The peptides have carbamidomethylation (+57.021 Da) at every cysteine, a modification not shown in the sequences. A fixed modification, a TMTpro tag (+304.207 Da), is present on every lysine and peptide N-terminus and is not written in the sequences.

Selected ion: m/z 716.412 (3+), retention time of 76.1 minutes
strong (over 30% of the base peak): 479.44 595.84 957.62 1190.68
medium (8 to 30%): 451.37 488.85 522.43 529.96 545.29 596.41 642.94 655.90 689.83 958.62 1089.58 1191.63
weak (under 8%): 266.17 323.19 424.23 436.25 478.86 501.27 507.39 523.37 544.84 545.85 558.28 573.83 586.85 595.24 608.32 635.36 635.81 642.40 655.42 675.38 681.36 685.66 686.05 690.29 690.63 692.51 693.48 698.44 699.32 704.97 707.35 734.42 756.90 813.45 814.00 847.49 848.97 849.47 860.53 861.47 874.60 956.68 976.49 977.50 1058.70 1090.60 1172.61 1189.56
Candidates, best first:
1. GDQELEITPPAGLAK: 99%
Formula: C83[13C]14H161N19[15N]4O30
Monoisotopic mass: 2146.2131 Da
Backbone bonds with an ion: 8 of 14
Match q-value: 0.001
Organism: Streptomyces formicae
Residues the ladder does not order: G1-E6, P10-A11
Assigned peaks:
ion	m/z
y_1+	451.37
y_2+	522.43
y_4+	692.51
y_6+	860.53
y_7+	957.62
y_7++	479.44
y_8+	1058.70
y_8++	529.96
b_6+	976.49
b_6++	488.85
b_7+	1089.58
b_7++	545.29
b_8+	1190.68
b_8++	595.84
b_12++	756.90
b_13++	813.45
b_14++	848.97
y_11-H2O++	698.44
b_8-H2O+	1172.61
y_2+ iso1	523.37
y_4+ iso1	693.48
y_6+ iso1	861.47
y_7+ iso1	958.62
b_6+ iso1	977.50
b_7+ iso1	1090.60
b_8+ iso1	1191.63

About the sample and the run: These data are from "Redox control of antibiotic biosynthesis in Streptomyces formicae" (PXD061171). Derived from Streptomyces formicae. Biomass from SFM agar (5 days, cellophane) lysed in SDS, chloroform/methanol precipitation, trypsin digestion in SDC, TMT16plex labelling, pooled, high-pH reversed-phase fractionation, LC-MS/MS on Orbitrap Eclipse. Sample conditions: material: whole-cell biomass; medium: SFM agar; time: 5 days growth. For digestion, trypsin was used. The fragmentation method was CID, and the measurements were made on Orbitrap Eclipse. MS2 resolution: low (0.5 m/z tolerance).